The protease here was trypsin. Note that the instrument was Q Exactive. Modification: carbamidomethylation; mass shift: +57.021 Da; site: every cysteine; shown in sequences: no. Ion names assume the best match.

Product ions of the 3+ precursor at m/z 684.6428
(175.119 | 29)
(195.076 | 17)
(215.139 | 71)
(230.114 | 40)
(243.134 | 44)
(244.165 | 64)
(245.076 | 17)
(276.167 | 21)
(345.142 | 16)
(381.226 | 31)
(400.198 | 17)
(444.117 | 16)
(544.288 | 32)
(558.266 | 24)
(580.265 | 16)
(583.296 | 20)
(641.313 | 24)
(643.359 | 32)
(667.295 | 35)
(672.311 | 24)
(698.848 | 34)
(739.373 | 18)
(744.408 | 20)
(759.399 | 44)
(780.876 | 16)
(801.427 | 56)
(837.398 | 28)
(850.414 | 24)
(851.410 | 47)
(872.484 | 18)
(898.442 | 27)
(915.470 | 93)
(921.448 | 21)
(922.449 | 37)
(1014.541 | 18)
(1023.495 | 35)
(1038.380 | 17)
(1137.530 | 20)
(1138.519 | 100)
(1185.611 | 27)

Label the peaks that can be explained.
244.17: y(2); 381.23: y(3); 544.29: y(4); 643.36: y(5); 744.41: y(6); 801.43: y(7); 915.47: y(8); 1014.54: y(9); 1185.61: y(11); 243.13: b(2); 1038.38: b(9); 898.44: y(8)-17; 215.14: a(2); 245.08: int. DE; 400.20: int. VYH

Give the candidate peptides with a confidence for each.
IEGCDEYGNVNGTVYHPK 99%

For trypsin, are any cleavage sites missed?
None were missed.